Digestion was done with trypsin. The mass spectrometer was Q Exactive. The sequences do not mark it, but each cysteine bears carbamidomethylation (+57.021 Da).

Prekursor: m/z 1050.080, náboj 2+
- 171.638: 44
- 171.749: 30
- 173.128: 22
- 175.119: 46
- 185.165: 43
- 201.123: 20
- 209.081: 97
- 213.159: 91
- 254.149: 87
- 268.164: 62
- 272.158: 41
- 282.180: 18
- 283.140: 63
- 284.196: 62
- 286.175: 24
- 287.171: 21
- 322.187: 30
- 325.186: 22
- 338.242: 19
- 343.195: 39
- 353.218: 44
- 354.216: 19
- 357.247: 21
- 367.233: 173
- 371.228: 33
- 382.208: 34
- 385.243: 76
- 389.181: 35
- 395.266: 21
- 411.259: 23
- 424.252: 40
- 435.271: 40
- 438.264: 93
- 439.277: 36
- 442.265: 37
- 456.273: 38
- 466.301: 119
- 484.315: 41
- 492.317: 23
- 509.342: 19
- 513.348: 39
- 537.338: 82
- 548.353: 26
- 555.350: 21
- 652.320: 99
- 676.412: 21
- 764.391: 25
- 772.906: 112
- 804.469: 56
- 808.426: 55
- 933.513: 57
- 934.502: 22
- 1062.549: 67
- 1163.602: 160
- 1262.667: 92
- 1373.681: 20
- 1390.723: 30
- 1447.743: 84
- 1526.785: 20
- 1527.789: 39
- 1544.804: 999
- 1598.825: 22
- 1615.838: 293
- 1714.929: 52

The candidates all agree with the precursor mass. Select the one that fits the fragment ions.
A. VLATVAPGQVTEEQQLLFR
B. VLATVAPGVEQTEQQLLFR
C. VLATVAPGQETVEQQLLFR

Chosen: A (VLATVAPGQVTEEQQLLFR).

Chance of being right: 0.99
Peak assignments:
mz,ion
173.128,int TV-CO
175.119,y1
185.165,a2
201.123,int TV
213.159,b2
254.149,int ATV-H2O
268.164,int VAP
272.158,int ATV
283.140,int PGQ
284.196,b3
286.175,int LAT
322.187,y2
325.186,int VAPG
343.195,int ATVA
357.247,a4
367.233,b4-H2O
382.208,int PGQV
385.243,b4
435.271,y3
466.301,b5-H2O
484.315,b5
537.338,b6-H2O
548.353,y4
555.350,b6
676.412,y5
764.391,y13-NH3²⁺
772.906,y13²⁺
804.469,y6
808.426,y14²⁺
933.513,y7
1062.549,y8
1163.602,y9
1262.667,y10
1390.723,y11
1447.743,y12
1526.785,y13-H2O
1527.789,y13-NH3
1544.804,y13
1598.825,y14-NH3
1615.838,y14
1714.929,y15